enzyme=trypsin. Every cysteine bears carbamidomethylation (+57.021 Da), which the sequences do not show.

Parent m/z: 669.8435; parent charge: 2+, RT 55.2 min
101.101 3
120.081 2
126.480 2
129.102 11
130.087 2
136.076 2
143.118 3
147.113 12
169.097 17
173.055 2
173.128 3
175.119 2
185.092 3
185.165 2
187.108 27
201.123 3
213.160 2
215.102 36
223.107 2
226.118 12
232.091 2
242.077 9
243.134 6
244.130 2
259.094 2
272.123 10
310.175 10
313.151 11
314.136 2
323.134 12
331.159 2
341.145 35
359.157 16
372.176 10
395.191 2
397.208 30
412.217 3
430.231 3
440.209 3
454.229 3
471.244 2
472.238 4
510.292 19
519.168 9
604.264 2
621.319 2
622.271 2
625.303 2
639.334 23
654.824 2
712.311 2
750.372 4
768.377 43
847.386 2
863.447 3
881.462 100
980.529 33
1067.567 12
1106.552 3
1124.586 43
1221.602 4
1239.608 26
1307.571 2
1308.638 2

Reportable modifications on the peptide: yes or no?
Modifications to report: none.

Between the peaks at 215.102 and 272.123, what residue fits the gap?
gap=57.021; residue=glycine (G); residue mass=57.021

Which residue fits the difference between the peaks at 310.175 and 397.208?
The spacing of 87.033 matches serine (S), whose residue mass is 87.032.

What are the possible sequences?
VDGSVLEEISYK 0.99

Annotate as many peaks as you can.
881.46: y7+, 1124.59: y10+, 768.38: y6+, 215.10: b2+, 341.15: b4-H2O+, 980.53: y8+, 397.21: y3+, 187.11: a2+, 1239.61: y11+, 639.33: y5+, 510.29: y4+, 359.16: b4+, 147.11: y1+, 1067.57: y9+, 129.10: y1-H2O+, 272.12: b3+, 372.18: internal LEE, 310.18: y2+, 243.13: internal LE, 1221.60: y11-H2O+, 750.37: y6-H2O+, 863.45: y7-H2O+, 440.21: b5-H2O+, 201.12: internal IS, 173.13: internal IS-CO, 331.16: a4+, 130.09: y1-NH3+, 471.24: internal VLEE, 136.08: immonium Y, 213.16: internal VL, 244.13: a3+, 173.06: internal DG, 259.09: internal EE, 185.17: internal VL-CO, 621.32: y5-H2O+